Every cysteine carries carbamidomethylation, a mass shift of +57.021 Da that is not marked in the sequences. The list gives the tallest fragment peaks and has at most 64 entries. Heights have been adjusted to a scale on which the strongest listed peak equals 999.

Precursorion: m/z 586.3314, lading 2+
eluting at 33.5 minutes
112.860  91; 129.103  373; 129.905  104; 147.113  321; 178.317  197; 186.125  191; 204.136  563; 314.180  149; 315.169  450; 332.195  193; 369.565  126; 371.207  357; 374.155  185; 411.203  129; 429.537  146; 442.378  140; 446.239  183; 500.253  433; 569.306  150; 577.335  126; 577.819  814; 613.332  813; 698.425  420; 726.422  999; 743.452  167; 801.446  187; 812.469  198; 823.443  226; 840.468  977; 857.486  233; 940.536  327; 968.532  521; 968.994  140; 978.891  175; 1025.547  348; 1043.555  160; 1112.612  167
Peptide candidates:
1. RVDEILNQGK, 99%
Mods: none
Calculated mass: 1170.6357 Da
Error: +10.7 ppm
Bond coverage: 7 of 9
Precursor neutral mass: 1170.648 Da
Residues whose order the peaks leave open: R1-D3
Ions assigned:
| m/z | ion |
|---|---|
| 129.103 | y1-H2O |
| 147.113 | y1 |
| 186.125 | y2-H2O |
| 204.136 | y2 |
| 315.169 | y3-NH3 |
| 332.195 | y3 |
| 371.207 | b3 |
| 446.239 | y4 |
| 500.253 | b4 |
| 577.335 | precursor-H2O 2+ |
| 577.819 | precursor-NH3 2+ |
| 613.332 | b5 |
| 698.425 | a6 |
| 726.422 | b6 |
| 801.446 | y7 |
| 812.469 | a7 |
| 823.443 | b7-NH3 |
| 840.468 | b7 |
| 968.532 | b8 |
| 1025.547 | b9 |

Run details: Peptides were generated by digestion with trypsin. Run on Orbitrap Fusion Lumos, fragmented with HCD.